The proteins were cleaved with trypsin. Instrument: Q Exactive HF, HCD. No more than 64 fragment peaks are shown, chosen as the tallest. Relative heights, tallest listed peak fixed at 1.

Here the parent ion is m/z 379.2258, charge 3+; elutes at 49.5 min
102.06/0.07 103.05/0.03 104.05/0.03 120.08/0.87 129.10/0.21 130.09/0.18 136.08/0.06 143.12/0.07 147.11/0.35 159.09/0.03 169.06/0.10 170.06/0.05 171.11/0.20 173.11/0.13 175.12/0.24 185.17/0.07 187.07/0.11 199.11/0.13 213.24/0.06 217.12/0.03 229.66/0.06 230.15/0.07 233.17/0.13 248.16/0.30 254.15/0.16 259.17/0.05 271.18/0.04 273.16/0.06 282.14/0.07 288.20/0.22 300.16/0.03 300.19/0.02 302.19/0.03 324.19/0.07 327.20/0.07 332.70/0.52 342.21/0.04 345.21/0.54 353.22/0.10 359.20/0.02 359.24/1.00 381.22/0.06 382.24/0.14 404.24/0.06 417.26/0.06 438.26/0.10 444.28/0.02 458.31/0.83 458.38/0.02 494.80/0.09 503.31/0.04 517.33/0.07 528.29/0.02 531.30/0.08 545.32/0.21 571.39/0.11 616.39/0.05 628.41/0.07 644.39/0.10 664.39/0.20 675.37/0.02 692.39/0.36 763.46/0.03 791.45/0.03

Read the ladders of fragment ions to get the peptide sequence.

Precursor m/z 379.2258 at 3+ works out to 1134.656 Da neutral mass.

y series | from C-terminus | start H2O + H+ (19.018):
y1 147.11: +128.09 = K
y2 248.16: +101.05 = T
y3 345.21: +97.05 = P
y4 444.28: +99.07 = V
Whole peptide (MH+) minus the last y ion: 691.38 = a gap, left open

Reading from the N-terminal end, the b series starts at a proton (1.007):
b? 417.26: +416.25 = a gap, left open
b? 545.32: +128.06 = Q
b? 692.39: +147.07 = F
b? 791.45: +99.06 = V
Difference between MH+ less water and the last b ion: 326.20 = a gap, left open

The steps fix {416.25}QFVPTK, where a mass stands for residues that they leave open.

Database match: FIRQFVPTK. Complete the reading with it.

Gap 416.25 -> FIR (416.254)
Peptide mass: 1134.655 Da (calculated).

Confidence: 99%
Fragment matches:
120.08  imm F
129.10  y1-H2O
130.09  y1-NH3
147.11  y1
173.11  y3++
230.15  y2-H2O
233.17  a2
248.16  y2
273.16  b4++
327.20  y3-H2O
345.21  y3
417.26  b3
438.26  y7++
444.28  y4
494.80  y8++
517.33  a4
528.29  b4-NH3
531.30  internal-RQFV
545.32  b4
664.39  a5
675.37  b5-NH3
692.39  b5
763.46  a6
791.45  b6